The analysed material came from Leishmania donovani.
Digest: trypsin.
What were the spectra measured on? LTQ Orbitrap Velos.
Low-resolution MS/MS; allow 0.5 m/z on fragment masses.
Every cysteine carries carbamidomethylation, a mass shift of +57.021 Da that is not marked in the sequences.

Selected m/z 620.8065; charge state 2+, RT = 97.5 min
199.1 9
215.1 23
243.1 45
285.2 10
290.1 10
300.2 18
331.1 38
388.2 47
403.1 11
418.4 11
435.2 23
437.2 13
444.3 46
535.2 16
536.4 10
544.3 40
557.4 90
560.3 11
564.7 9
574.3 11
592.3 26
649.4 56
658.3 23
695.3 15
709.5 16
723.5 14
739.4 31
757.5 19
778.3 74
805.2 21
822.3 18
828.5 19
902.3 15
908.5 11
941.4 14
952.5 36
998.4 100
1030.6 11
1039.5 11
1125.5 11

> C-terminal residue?
Arginine (R)

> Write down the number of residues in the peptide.
Residues: 11.

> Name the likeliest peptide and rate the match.
LEGYENFGGVR (very high)

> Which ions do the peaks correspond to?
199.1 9 ?
215.1 23 a2
243.1 45 b2
285.2 10 ?
290.1 10 ?
300.2 18 b3
331.1 38 y3
388.2 47 y4
403.1 11 ?
418.4 11 ?
435.2 23 a4
437.2 13 ?
444.3 46 ?
535.2 16 y5
536.4 10 ?
544.3 40 ?
557.4 90 ?
560.3 11 ?
564.7 9 y10++
574.3 11 b5-H2O
592.3 26 b5
649.4 56 y6
658.3 23 ?
695.3 15 ?
709.5 16 ?
723.5 14 ?
739.4 31 ?
757.5 19 ?
778.3 74 y7
805.2 21 ?
822.3 18 ?
828.5 19 ?
902.3 15 ?
908.5 11 ?
941.4 14 y8
952.5 36 ?
998.4 100 y9
1030.6 11 ?
1039.5 11 ?
1125.5 11 ?

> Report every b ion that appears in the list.
b2, b3 and b5.